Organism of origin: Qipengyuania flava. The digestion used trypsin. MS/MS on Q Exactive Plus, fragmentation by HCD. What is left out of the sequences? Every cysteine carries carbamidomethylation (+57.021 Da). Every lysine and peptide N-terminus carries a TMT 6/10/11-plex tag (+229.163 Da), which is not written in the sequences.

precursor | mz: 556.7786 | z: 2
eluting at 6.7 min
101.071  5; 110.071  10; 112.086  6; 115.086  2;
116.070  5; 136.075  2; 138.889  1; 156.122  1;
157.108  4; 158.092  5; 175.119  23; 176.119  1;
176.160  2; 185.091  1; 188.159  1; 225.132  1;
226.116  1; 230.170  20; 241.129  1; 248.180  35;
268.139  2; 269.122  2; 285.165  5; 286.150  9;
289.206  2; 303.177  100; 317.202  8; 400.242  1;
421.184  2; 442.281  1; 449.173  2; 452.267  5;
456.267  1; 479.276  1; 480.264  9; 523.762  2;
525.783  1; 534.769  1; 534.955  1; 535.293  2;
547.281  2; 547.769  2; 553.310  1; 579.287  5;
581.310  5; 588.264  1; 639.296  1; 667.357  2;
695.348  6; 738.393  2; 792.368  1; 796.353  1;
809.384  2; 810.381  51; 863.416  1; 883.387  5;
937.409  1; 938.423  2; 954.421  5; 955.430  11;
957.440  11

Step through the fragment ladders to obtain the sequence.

The neutral mass is 1111.543 Da for the 2+ precursor at m/z 556.7786.

y ions read from the C-terminal end; the starting point is water plus a proton (19.018):
y1 175.119: +156.101 = R
y2 303.177: +128.058 = Q
y? 796.353: +493.176 = an unresolved gap
From: last y ion; to: whole peptide (MH+); difference: 316.20 = S with the terminal +229.16

b series | from N-terminus | start H+ (1.007):
b1 317.202: +316.195 = S with the terminal +229.16
b2 480.264: +163.062 = Y
b3 581.310: +101.046 = T
b4 695.348: +114.038 = N
b5 810.381: +115.033 = D
From the last b ion to the whole peptide (MH+ - H2O): 284.16 = possibly Q + R

The peptide comes out as SYTNDQR, calculated mass 1111.546 Da.

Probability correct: 0.99
Peak labels: Imm-Q (101.071), Imm-R-NH3 (112.086), Imm-Y (136.075), y1-H2O (157.108), y1-NH3 (158.092), y1 (175.119), intact tag (230.170), y2-H2O (285.165), y2-NH3 (286.150), a1 (289.206), y2 (303.177), b1 (317.202), a2 (452.267), b2 (480.264), p-H2O++ (547.769), b3 (581.310), a4 (667.357), b4 (695.348), b5-H2O (792.368), y6 (796.353), b5 (810.381)